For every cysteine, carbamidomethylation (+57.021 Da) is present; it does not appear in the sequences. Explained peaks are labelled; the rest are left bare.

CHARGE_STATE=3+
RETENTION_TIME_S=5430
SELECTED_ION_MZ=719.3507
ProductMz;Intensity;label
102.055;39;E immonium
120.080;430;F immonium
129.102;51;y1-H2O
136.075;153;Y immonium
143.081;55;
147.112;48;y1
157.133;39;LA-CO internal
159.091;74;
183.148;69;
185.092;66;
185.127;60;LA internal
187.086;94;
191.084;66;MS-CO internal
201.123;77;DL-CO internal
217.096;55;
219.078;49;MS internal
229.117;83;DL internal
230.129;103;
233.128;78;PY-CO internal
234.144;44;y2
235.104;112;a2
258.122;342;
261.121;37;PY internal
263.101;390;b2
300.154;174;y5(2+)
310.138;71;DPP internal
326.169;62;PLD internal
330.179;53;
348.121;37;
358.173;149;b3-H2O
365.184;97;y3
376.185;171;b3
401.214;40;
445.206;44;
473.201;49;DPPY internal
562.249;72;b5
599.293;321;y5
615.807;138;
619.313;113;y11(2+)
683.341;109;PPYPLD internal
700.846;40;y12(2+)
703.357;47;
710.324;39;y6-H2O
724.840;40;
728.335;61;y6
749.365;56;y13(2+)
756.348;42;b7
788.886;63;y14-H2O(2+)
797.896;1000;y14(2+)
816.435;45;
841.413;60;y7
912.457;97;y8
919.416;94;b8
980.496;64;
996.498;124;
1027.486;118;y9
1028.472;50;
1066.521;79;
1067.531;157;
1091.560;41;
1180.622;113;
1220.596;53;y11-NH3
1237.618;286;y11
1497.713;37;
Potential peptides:
#1 FDLADPPYPLDALEPHMSK - 0.99
Calculated mass: 2155.0296 Da
Precursor error: +0.3 ppm
Backbone bonds with an ion: 14 of 18
Neutral mass: 2155.030 Da

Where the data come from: Material from Marchantia polymorpha was analysed. Thalli with rhizoids ground, urea/DTT extraction, chloroform-methanol precipitation, trypsin digest; pooled library SCX StageTip fractionation; EASY-nLC 1200 C18 nanoLC, Q Exactive Plus, data-dependent Top15 HCD. Experimental condition: run type: fraction series; material: thallus with rhizoids; pooled conditions: Tak-1, Tak-2, Mpfer-1, Mpmri-1; extract: strong cation exchange fractionation; fraction: SCX fraction 7. Cleaved with trypsin. The instrument was Q Exactive Plus, and the fragmentation method was HCD.